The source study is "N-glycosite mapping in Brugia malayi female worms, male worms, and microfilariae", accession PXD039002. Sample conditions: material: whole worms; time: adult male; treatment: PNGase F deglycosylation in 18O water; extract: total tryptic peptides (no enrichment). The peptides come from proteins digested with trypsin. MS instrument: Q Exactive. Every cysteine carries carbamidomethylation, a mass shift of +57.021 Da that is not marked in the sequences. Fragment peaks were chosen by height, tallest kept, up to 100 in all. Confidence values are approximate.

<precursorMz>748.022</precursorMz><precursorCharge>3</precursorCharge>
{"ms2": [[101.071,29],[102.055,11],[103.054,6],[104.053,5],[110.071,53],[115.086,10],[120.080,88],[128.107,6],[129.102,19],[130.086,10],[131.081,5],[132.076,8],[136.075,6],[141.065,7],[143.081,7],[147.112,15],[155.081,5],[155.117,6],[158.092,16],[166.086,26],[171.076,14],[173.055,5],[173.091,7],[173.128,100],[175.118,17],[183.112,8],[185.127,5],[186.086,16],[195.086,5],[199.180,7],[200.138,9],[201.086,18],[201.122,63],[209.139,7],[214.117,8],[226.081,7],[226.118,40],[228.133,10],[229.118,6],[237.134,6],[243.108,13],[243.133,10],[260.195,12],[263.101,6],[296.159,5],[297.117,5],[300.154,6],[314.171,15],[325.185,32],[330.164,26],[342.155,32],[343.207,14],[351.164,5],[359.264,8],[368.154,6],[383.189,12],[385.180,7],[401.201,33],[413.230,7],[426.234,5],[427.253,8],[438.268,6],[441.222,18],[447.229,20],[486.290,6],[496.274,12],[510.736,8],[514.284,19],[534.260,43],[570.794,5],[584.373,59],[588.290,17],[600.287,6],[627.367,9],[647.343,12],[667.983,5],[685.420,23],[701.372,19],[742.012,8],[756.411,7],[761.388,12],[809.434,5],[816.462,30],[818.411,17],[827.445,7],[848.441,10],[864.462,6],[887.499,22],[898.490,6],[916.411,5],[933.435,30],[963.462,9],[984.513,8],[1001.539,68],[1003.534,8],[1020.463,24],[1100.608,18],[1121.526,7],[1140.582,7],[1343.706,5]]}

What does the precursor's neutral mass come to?
Neutral mass: 2241.044 Da; formula: (m/z − 1.00728) × 3.

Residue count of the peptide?
21 residues long.

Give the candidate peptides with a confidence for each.
FGHVFLFDTGTSN[+0.9840]GNLSGQSR
P(correct): 99%

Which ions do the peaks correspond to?
101.071 [imm. Q], 110.071 [imm. H], 120.080 [imm. F], 158.092 [y1-17], 175.118 [y1], 342.155 [b3], 413.230 [a4], 441.222 [b4], 447.229 [y4], 510.736 [y10(2+)], 534.260 [y5], 588.290 [b5], 647.343 [y6], 701.372 [b6], 742.012 [precursor-18(3+)], 761.388 [y7], 818.411 [y8], 848.441 [b7], 916.411 [y9-17], 933.435 [y9], 963.462 [b8], 1020.463 [y10], 1121.526 [b10]

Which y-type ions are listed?
y1, y4, y5, y6, y7, y8, y9 and y10.

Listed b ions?
b3, b4, b5, b6, b7, b8 and b10.